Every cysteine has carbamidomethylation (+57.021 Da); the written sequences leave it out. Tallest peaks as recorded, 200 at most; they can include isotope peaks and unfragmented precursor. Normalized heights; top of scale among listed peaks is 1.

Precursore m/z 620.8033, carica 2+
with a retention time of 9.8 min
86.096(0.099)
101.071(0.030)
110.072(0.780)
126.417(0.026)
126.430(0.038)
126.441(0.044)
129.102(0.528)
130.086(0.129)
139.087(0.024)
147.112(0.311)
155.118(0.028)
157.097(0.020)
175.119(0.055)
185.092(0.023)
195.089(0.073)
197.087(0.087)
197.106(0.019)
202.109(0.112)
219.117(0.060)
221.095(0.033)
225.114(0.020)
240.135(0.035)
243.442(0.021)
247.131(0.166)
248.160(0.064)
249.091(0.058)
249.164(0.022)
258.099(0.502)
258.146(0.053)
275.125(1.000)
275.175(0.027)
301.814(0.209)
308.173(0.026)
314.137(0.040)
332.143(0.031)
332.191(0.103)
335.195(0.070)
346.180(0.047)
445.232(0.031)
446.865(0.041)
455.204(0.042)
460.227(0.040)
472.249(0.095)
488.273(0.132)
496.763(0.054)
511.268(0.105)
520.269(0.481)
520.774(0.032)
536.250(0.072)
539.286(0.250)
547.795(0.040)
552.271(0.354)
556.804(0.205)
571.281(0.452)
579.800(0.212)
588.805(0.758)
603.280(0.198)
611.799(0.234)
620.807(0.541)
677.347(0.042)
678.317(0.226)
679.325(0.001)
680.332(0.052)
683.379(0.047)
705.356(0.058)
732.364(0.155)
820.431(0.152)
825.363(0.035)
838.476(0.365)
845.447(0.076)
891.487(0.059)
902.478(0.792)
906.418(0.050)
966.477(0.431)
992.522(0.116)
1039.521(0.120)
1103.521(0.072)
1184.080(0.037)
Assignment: HHGIM(+15.99)IGM(+15.99)GQK (99%)
Modifications: oxidation on M5 and oxidation on M8
Chemical formula: C51H85N17O15S2
Monoisotopic mass: 1239.5852 Da
Mass error: +5.5 ppm
Share of listed intensity explained: 55%
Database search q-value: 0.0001
Organism: Sordaria macrospora
Residues whose order the peaks leave open: M5-I6, G7-M8
Peak assignments: y1 = 147.112, y2 = 275.175, y3 = 332.191, y5 = 536.250, y9 = 966.477, y10 = 1103.521, y10^2 = 552.271, b2 = 275.125, b3 = 332.143, b4 = 445.232, b6 = 705.356, b8^2 = 455.204, y1-H2O = 129.102, y1-NH3 = 130.086, y2-NH3 = 258.146, y5-CH4SO = 472.249, y9-CH4SO = 902.478, y10-CH4SO^2 = 520.269, b3-H2O = 314.137, a2 = 247.131, p-CH4SO^2 = 588.805, p-H2O^2 = 611.799, internal HGI = 308.173, immonium L/I = 86.096, immonium Q = 101.071, immonium H = 110.072, y10-CH4SO^2+i = 520.774

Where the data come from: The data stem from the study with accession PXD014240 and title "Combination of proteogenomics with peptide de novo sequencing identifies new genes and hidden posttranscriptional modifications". The sample material stems from Sordaria macrospora. Conditions of this sample: strain: R19027 (wild type); genotype: wild type; genome: PRJNA391581; material: mycelium; time: 7 days; medium: BMM liquid medium; method: trypsin digestion, pH 8. The proteins were cleaved with trypsin.